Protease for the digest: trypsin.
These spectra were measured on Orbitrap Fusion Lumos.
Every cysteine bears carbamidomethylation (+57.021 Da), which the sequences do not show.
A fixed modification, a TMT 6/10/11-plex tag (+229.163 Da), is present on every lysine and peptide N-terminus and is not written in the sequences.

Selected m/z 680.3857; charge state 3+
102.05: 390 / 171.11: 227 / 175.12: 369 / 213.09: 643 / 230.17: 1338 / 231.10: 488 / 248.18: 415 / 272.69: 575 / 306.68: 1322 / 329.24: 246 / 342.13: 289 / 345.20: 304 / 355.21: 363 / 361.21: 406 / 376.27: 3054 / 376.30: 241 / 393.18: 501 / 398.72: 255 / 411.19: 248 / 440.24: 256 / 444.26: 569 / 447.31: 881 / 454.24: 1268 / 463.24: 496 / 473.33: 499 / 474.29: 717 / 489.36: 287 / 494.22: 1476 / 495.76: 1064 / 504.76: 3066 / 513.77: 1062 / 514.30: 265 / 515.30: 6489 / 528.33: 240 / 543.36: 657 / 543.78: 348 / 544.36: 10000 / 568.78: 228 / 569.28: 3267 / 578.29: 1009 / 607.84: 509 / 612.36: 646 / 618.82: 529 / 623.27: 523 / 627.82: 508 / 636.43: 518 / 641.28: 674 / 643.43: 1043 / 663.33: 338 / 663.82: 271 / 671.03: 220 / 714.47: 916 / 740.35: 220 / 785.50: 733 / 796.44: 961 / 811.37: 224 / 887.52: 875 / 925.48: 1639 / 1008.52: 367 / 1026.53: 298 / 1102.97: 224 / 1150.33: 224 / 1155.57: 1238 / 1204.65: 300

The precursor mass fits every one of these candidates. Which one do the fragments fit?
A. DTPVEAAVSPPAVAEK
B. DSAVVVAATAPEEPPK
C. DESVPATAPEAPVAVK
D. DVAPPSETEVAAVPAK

The answer is DVAPPSETEVAAVPAK, option D. Ion types: b and y; matched: 3 for A, 3 for B, 2 for C and 15 for D.

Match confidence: confident, 99%
Annotation: 376.27 y1 | 447.31 y2 | 544.36 y3 | 272.69 y3++ | 643.43 y4 | 714.47 y5 | 785.50 y6 | 345.20 b1 | 444.26 b2 | 515.30 b3 | 612.36 b4 | 796.44 b6 | 925.48 b7 | 1026.53 b8 | 1155.57 b9 | 1008.52 b8-H2O | 171.11 internal VA | 213.09 internal ET-H2O | 231.10 internal ET | 411.19 internal PPSE | 641.28 internal PPSETE | 102.05 imm(E) | 230.17 whole tag